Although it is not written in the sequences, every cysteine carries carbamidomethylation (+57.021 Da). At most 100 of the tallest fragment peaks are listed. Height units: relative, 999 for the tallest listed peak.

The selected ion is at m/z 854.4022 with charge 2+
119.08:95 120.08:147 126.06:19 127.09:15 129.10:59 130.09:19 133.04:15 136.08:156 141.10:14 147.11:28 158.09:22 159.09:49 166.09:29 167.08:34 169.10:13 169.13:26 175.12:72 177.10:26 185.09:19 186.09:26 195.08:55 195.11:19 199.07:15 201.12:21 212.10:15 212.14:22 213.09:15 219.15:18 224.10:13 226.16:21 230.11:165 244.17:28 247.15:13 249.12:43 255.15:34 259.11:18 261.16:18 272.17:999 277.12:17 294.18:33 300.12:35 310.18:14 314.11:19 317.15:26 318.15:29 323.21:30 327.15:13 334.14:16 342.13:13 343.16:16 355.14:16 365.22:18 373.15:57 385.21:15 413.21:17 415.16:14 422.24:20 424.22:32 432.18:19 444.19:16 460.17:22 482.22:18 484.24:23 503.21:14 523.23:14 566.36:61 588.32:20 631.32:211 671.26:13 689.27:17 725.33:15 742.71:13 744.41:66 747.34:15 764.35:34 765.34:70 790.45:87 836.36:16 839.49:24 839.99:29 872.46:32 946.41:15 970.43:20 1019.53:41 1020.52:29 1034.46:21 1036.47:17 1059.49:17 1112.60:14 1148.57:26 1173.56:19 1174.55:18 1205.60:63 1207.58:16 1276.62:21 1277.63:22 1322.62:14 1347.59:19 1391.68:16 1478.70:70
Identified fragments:
175.12 → y1 +R
272.17 → y2 +P
631.32 → y5 +PFD
744.41 → y6 +L
872.46 → y7 +Q
1019.53 → y8 +F
1148.57 → y9 +E
1205.60 → y10 +G
1276.62 → y11 +A
1391.68 → y12 +D
1478.70 → y13 +S
230.11 → b2 +TQ
317.15 → b3 +S
432.18 → b4 +D
503.21 → b5 +A
689.27 → b7 +GE
1174.55 → b11
158.09 → y1-NH3
255.15 → y2-NH3
212.10 → b2-H2O
213.09 → b2-NH3
300.12 → b3-NH3
671.26 → b7-H2O
1059.49 → b10-H2O
249.12 → internal EF-CO
259.11 → internal EF-H2O
277.12 → internal EF
334.14 → internal GEF
120.08 → immonium F
1277.63 → y11 iso1
Top hit: TQSDAGEFQLPFDPR
Conf.: 99%
Runners-up: none found
Mass error: -0.1 ppm | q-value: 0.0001 | From protein: Protein-glutamine gamma-glutamyltransferase K (TGM1, P22735) | Organism: Homo sapiens | Measured neutral mass: 1706.790 Da | Stretches of unproven order: T1-Q2, F12-D13

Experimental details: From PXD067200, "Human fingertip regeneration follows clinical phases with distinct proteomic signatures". The origin of the sample is Homo sapiens. Experimental condition: material: wound fluid; clinical group: fingertip amputation wound; treatment: silicone finger cap. Proteins were digested with trypsin. Note that the instrument was Q Exactive HF.